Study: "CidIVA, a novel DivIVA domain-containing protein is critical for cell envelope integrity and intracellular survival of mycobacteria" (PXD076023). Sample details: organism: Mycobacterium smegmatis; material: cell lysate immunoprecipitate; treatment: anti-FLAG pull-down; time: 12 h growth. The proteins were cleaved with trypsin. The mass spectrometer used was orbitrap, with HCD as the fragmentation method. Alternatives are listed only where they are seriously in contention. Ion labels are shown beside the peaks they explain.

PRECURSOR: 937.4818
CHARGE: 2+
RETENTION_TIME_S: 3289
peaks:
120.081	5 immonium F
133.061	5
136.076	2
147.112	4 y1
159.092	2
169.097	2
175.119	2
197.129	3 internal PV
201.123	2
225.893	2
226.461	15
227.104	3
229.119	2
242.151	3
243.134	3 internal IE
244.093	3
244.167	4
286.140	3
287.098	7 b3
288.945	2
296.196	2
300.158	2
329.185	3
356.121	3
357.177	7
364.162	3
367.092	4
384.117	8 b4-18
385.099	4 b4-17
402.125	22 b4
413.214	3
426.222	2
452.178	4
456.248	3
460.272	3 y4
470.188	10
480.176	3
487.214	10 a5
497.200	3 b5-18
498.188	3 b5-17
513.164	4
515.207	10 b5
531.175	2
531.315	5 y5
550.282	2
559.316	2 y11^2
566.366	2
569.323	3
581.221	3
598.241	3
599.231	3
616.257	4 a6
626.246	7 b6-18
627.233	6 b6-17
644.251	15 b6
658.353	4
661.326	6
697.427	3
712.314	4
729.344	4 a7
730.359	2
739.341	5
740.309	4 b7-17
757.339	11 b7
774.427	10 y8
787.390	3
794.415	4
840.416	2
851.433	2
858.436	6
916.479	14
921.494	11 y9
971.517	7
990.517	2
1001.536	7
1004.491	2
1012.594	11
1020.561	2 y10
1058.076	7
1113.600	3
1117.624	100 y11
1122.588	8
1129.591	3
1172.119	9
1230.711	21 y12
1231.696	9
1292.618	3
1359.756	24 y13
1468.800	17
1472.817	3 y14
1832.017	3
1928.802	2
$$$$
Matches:
* DGNDIELPVFGSVAEAIK (confidence 99%)
Mods: none; Monoisotopic mass: 1872.9469 Da; Error: +1.1 ppm; Share of listed intensity explained: 54%; Bond coverage: 11 of 17; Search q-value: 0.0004; Measured neutral mass: 1872.949 Da
Another precursor seems to contribute: LDGALVELGLPEHPMEVPAFPLLAQR [z=3] - 175.119 = y1, 229.119 = b2, 286.140 = b3, 357.177 = b4, 1012.594 = y9, 1468.800 = y13